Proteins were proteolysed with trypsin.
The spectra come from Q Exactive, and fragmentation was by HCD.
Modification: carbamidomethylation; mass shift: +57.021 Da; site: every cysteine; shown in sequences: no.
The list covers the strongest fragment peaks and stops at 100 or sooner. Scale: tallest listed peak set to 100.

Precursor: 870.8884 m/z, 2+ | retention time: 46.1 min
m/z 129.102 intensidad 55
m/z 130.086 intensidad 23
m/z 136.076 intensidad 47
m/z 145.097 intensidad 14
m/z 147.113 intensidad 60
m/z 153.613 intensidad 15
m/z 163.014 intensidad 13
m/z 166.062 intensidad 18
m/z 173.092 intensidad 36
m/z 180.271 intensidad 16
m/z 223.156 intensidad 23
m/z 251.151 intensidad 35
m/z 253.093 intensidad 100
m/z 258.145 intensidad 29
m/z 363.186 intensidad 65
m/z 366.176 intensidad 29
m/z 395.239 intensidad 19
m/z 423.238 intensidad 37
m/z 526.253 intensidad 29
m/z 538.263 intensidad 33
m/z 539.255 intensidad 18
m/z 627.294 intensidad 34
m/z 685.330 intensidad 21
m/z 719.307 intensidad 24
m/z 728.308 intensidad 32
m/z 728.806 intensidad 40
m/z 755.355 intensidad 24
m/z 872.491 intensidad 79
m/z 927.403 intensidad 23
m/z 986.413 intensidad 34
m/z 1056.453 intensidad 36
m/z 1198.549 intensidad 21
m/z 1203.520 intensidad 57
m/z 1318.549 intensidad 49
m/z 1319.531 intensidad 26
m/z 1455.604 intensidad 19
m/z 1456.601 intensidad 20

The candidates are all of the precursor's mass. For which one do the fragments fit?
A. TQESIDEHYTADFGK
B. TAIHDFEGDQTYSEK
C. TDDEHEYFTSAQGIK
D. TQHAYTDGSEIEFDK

Selected: B, TAIHDFEGDQTYSEK.

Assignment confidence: near certain, 99%
Fragment ions: 129.10 y1-H2O | 130.09 y1-NH3 | 136.08 immonium Y | 145.10 a2 | 147.11 y1 | 173.09 b2 | 223.16 int. IH-CO | 251.15 int. IH | 253.09 int. HD | 258.15 y2-H2O | 363.19 y3 | 366.18 int. IHD | 395.24 a4 | 423.24 b4 | 526.25 y4 | 538.26 b5 | 627.29 y5 | 685.33 b6 | 719.31 y12-H2O++ | 728.31 y12++ | 728.81 y12++ 13C | 755.36 y6 | 927.40 y8 | 986.41 b9 | 1056.45 y9 | 1203.52 y10 | 1318.55 y11 | 1455.60 y12 | 1456.60 y12 13C